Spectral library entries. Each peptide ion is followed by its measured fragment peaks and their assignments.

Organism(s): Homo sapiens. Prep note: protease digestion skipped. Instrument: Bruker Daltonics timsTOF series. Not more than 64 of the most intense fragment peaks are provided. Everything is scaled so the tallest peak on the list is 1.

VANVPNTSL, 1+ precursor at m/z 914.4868
  285.1490, 0.08 (b3)
  313.1410, 0.05
  339.1450, 0.04
  356.2130, 0.06
  365.1180, 0.02
  382.1840, 0.06
  384.2150, 0.04 (b4)
  395.1690, 0.02
  400.1770, 0.05 (internal-PNTS)
  410.1760, 0.03
  414.2080, 0.02
  418.1890, 0.02
  434.2260, 0.03 (y4)
  453.2280, 0.03
  469.2350, 0.03
  471.2330, 0.08
  481.2580, 0.04 (b5)
  482.2240, 0.02
  484.2020, 0.03
  488.2290, 0.03
  493.1990, 0.02
  495.2450, 0.03
  499.2460, 0.02
  508.2320, 0.03
  513.2600, 0.18 (y5-H2O)
  514.2480, 0.09 (y5-NH3)
  516.1430, 0.02
  521.2730, 0.02
  531.2720, 1.00 (y5)
  536.2640, 0.02
  541.2850, 0.07
  553.2300, 0.03
  554.2580, 0.04
  567.1730, 0.03
  569.2820, 0.02
  571.2920, 0.02
  578.2700, 0.04 (b6-NH3)
  584.3080, 0.02
  594.2930, 0.02
  623.2620, 0.02
  625.2820, 0.03
  630.3410, 0.08 (y6)
  662.2800, 0.03
  666.3090, 0.04
  669.3400, 0.02
  671.3390, 0.03
  679.3340, 0.06 (b7-NH3)
  684.3350, 0.05
  696.3650, 0.07 (b7)
  704.3220, 0.16
  731.2850, 0.02
  754.4090, 0.03
  766.3810, 0.03 (b8-NH3)
  780.2920, 0.02
  783.3930, 0.05 (b8)
  797.4200, 0.02 (y8-H2O)
  815.2770, 0.03
  825.4330, 0.02
  834.4160, 0.02
  879.4500, 0.04
  896.3760, 0.02
  897.4260, 0.05 (prec-NH3)
  916.3850, 0.12
  916.4700, 0.17
ID confidence: 95%
Other possibilities: GIGGVPQSVT, 5%

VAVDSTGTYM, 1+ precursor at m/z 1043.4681
  313.1170, 0.11 (y2)
  355.1560, 0.14
  385.1690, 0.15
  428.2210, 0.18
  433.2320, 0.20
  444.1630, 0.26
  453.1760, 0.13 (y4-H2O)
  456.2090, 0.36
  462.1730, 0.14
  472.2250, 0.16 (b5)
  474.2100, 0.28
  492.2030, 0.11
  510.2180, 0.22
  515.2330, 0.16
  528.2170, 0.13
  531.2390, 0.34
  537.2520, 0.11
  543.2380, 0.31
  554.2190, 0.15 (y5-H2O)
  555.2560, 0.40 (b6-H2O)
  561.2480, 0.27
  571.2140, 0.16
  572.2400, 0.40 (y5)
  573.2770, 0.22 (b6)
  579.2220, 0.14
  586.2710, 0.15
  591.2810, 0.17
  595.3020, 0.12
  596.2690, 0.19
  607.2290, 0.22
  614.2750, 0.46
  625.2410, 0.28
  630.3070, 0.25 (b7)
  632.2870, 0.27
  642.2960, 0.11
  659.2590, 0.14 (y6)
  662.2880, 0.12
  668.3210, 0.11
  677.3260, 0.13
  686.3250, 0.14
  688.2900, 0.18
  695.3290, 0.28
  706.3020, 0.11
  713.3450, 0.94 (b8-H2O)
  725.2950, 0.13
  731.3560, 1.00 (b8)
  759.3250, 0.13
  774.2900, 0.23 (y7)
  777.3450, 0.42
  795.3430, 0.13
  797.3540, 0.12
  832.3840, 0.11
  848.4050, 0.27
  850.3950, 0.12
  855.3560, 0.17 (y8-H2O)
  858.3860, 0.13
  866.4200, 0.20 (a9)
  873.3600, 0.13 (y8)
  876.4010, 0.56 (b9-H2O)
  894.4110, 0.27 (b9)
  896.4270, 0.15
  981.4540, 0.15
  1007.4510, 0.15
  1025.4570, 0.65 (prec-H2O)
ID confidence: 99%

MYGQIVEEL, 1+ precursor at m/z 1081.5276
  267.1080, 0.19 (a2)
  349.1460, 0.15 (internal-YGQ)
  358.1730, 0.13
  364.1920, 0.10
  369.1510, 0.28
  370.2340, 0.11
  377.1390, 0.10
  385.1490, 0.11
  398.2390, 0.15 (internal-GQIV)
  426.1400, 0.10
  430.2040, 0.10
  452.1980, 0.15 (a4)
  463.1700, 0.17 (b4-NH3)
  471.2400, 0.11 (y4-H2O)
  479.2130, 0.28
  480.1850, 0.80 (b4)
  482.1950, 0.10
  490.2080, 0.25
  492.2210, 0.12
  495.1460, 0.10
  500.2430, 0.16
  516.2740, 0.12
  519.2240, 0.10
  529.2690, 0.24
  544.2620, 0.20
  548.2470, 0.11
  557.1870, 0.11
  561.2960, 0.22
  564.2930, 0.11
  565.2800, 0.30 (a5)
  576.2600, 0.34 (b5-NH3)
  579.2470, 0.29
  581.2820, 0.28
  591.2970, 0.11
  593.2740, 1.00 (b5)
  602.3270, 0.13 (y5)
  611.2710, 0.10
  622.3280, 0.10
  645.3230, 0.11
  647.3130, 0.25
  649.3320, 0.11
  664.3420, 0.14 (a6)
  674.3250, 0.26 (b6-H2O)
  690.3150, 0.10
  692.3400, 0.83 (b6)
  704.3010, 0.14
  707.2870, 0.13
  709.3130, 0.12
  739.2700, 0.12
  772.3530, 0.12
  803.3670, 0.10 (b7-H2O)
  804.3470, 0.20 (b7-NH3)
  811.3180, 0.10
  819.3830, 0.15
  821.3750, 0.56 (b7)
  822.3600, 0.15
  836.3960, 0.10
  873.5070, 0.23
  905.3920, 0.10
  932.3890, 0.10 (b8-H2O)
  935.4400, 0.11
  950.4360, 0.44 (b8)
  1047.3361, 0.11
  1063.4650, 0.11 (prec-H2O)
ID confidence: 90%

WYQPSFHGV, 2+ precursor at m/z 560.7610
  305.1240, 0.10
  312.1610, 0.14 (y3)
  322.1490, 0.21 (a2)
  350.1440, 0.08 (b2)
  389.2100, 0.04
  441.2110, 0.08
  445.1620, 0.06
  451.2090, 0.04
  459.2300, 0.08 (y4)
  461.1770, 0.08 (b3-NH3)
  469.2190, 0.06 (internal-PSFH)
  478.2030, 0.05 (b3)
  479.2180, 0.03
  488.2730, 0.02
  498.2240, 0.04
  517.3060, 0.03
  519.2700, 0.03
  526.2330, 0.03 (internal-PSFHG)
  528.2460, 0.04 (y5-H2O)
  534.3400, 0.03
  544.2360, 0.03
  545.3060, 0.04
  546.2690, 0.11 (y5)
  553.2560, 0.07
  580.2490, 0.07
  588.3480, 0.03
  597.2790, 0.04
  605.3740, 0.10
  608.3000, 0.03
  625.3080, 0.05 (y6-H2O)
  634.3190, 0.03
  643.3140, 1.00 (y6)
  676.4140, 0.05
  698.3410, 0.03
  728.3810, 0.04
  732.3330, 0.02
  736.3240, 0.03
  747.3930, 0.06
  753.3640, 0.28 (y7-H2O)
  754.3510, 0.57 (y7-NH3)
  760.3380, 0.06
  771.3710, 0.09 (y7)
  772.4170, 0.02
  774.3310, 0.04
  777.4440, 0.06
  792.3210, 0.02 (b6-NH3)
  804.4170, 0.02
  862.4180, 0.11
  875.4640, 0.03
  892.4820, 0.10
  894.4850, 0.05
  899.4280, 0.03
  929.4880, 0.03
  933.4980, 0.03
  934.4390, 0.29 (y8)
  975.4960, 0.05
  987.3690, 0.04
  989.4510, 0.04
  1086.4611, 0.06
  1101.5200, 0.04
  1103.4821, 0.27
  1119.5610, 0.07
  1121.5490, 0.06
  1229.7500, 0.03
ID confidence: 99%

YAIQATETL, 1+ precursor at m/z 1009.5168
  235.1030, 0.15 (b2)
  283.1380, 0.14
  313.1840, 0.23 (internal-AIQ)
  363.1600, 0.15
  365.2140, 0.19
  384.2190, 0.18 (internal-AIQA)
  408.2110, 0.16
  412.1910, 0.34
  417.1710, 0.17
  419.2210, 0.13
  430.1880, 0.26 (internal-QATE)
  434.1990, 0.22
  445.2100, 0.17
  447.1810, 0.27
  448.2340, 0.15
  467.2600, 0.15
  474.2060, 0.17
  476.2490, 0.70 (b4)
  480.1870, 0.13
  496.2070, 0.16
  501.2230, 0.22
  504.2270, 0.17
  513.2290, 0.20
  516.2600, 0.18 (y5-H2O)
  517.2150, 0.30
  520.2920, 0.20
  525.2650, 0.26
  530.2620, 0.23 (b5-NH3)
  534.2700, 0.36 (y5)
  543.3000, 0.21
  547.2810, 1.00 (b5)
  552.2090, 0.13
  559.2620, 0.19
  575.2080, 0.18
  577.2560, 0.16
  596.2980, 0.13
  603.3070, 0.56
  610.2550, 0.25
  614.3140, 0.35
  620.3280, 0.33 (a6)
  627.2930, 0.24
  630.3170, 0.98 (b6-H2O)
  637.2740, 0.18
  641.2930, 0.21
  644.3180, 0.39 (y6-H2O)
  646.2890, 0.50
  648.3300, 0.85 (b6)
  662.3290, 0.96 (y6)
  670.2200, 0.13
  679.3240, 0.19
  715.3570, 0.35
  732.3710, 0.13
  741.3560, 0.16
  747.3180, 0.14
  750.3610, 0.26
  759.3610, 0.80 (b7-H2O)
  765.3240, 0.16
  775.4180, 0.18 (y7)
  777.3710, 0.97 (b7)
  860.4120, 0.49 (b8-H2O)
  878.4200, 0.37 (b8)
  930.4360, 0.16
  973.4940, 0.22
  991.4960, 0.57 (prec-H2O)
ID confidence: 99%

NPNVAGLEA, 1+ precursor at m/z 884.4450
  235.1410, 0.12
  308.1420, 0.11
  309.1130, 0.19
  311.1570, 0.16
  313.1590, 0.14
  326.1410, 0.28 (b3)
  341.2180, 0.09 (internal-VAGL)
  342.1850, 0.13
  350.1880, 0.10
  355.1560, 0.13
  371.1870, 0.09 (y4-H2O)
  380.1890, 0.21
  382.2040, 0.24 (internal-PNVA)
  392.1780, 0.10
  394.2280, 0.14
  395.2090, 0.09
  397.2070, 0.31
  408.1890, 0.35 (b4-NH3)
  411.2060, 0.11
  420.1860, 0.13
  422.1940, 0.09
  425.2070, 1.00 (b4)
  428.2010, 0.10
  440.2160, 0.13
  452.1610, 0.11
  455.2430, 0.16
  460.2350, 0.31 (y5)
  462.1910, 0.11
  468.2200, 0.14
  473.2170, 0.12
  475.2510, 0.09
  479.2190, 0.37 (b5-NH3)
  484.1400, 0.09
  496.2460, 0.68 (b5)
  505.2840, 0.12
  508.2320, 0.13
  509.2300, 0.36
  520.2210, 0.10
  524.3060, 0.15
  536.2480, 0.25 (b6-NH3)
  552.3110, 0.14 (internal-PNVAGL)
  553.2710, 0.28 (b6)
  559.3050, 0.19 (y6)
  567.2750, 0.14
  595.2650, 0.09
  604.3030, 0.13
  621.3160, 0.12
  632.2870, 0.10
  638.3570, 0.44 (a7)
  649.3260, 0.43 (b7-NH3)
  666.3460, 0.90 (b7)
  667.3630, 0.29
  681.3340, 0.10
  682.2830, 0.09
  768.3880, 0.11
  770.3980, 0.46 (y8)
  779.3670, 0.22
  795.3930, 0.13 (b8)
  805.3440, 0.11
  849.3930, 0.09
  856.4430, 0.11
  866.4290, 0.25 (prec-H2O)
  868.4110, 0.15
  886.4780, 0.54
ID confidence: 99%